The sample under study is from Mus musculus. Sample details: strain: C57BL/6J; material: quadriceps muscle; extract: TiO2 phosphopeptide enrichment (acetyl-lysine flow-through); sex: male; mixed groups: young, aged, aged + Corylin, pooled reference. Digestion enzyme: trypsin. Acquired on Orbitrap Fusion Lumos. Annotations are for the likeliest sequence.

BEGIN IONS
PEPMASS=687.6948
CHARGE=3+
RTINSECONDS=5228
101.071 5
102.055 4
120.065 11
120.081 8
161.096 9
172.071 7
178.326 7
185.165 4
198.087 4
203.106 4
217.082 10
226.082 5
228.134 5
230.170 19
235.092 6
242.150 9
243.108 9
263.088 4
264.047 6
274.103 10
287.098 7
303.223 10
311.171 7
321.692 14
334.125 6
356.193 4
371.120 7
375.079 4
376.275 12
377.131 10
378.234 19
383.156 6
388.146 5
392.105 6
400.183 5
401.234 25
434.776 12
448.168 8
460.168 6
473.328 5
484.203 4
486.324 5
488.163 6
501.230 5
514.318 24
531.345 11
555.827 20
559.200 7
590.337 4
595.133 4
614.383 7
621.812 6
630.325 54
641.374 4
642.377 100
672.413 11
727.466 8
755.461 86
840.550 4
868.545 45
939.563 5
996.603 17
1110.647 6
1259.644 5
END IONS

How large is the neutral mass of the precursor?
2060.063 Da, i.e. (m/z − 1.00728) × 3.

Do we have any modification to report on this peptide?
Yes, it carries a TMT 6/10/11-plex tag on the N-terminus and methylthio (MMTS) blocking on C9.

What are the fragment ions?
101.07 = imm Q, 102.06 = y1-H2O, 120.07 = y1, 172.07 = internal NG, 217.08 = y2-H2O, 228.13 = internal NL, 230.17 = intact tag, 235.09 = y2, 242.15 = internal LQ, 243.11 = internal QN, 263.09 = internal C(mmts)L, 264.05 = internal NC(mmts), 274.10 = y3-H2O, 287.10 = internal NGD, 334.13 = internal C(mmts)LA, 356.19 = internal NLQ, 377.13 = internal NC(mmts)L, 388.15 = y4-H2O, 392.11 = internal QNC(mmts), 400.18 = internal LNGD, 401.23 = b2, 448.17 = internal NC(mmts)LA, 486.32 = a3, 501.23 = y5-H2O, 514.32 = b3, 614.38 = a4, 642.38 = b4, 727.47 = a5, 755.46 = b5, 840.55 = a6, 868.55 = b6, 996.60 = b7, 1110.65 = b8, 1259.64 = b9

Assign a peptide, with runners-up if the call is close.
1) (tmt)-GNLQLLQNC(mmts)LAVLNGDT, 99%

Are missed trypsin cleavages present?
The peptide contains none.

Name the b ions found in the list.
b2, b3, b4, b5, b6, b7, b8 and b9.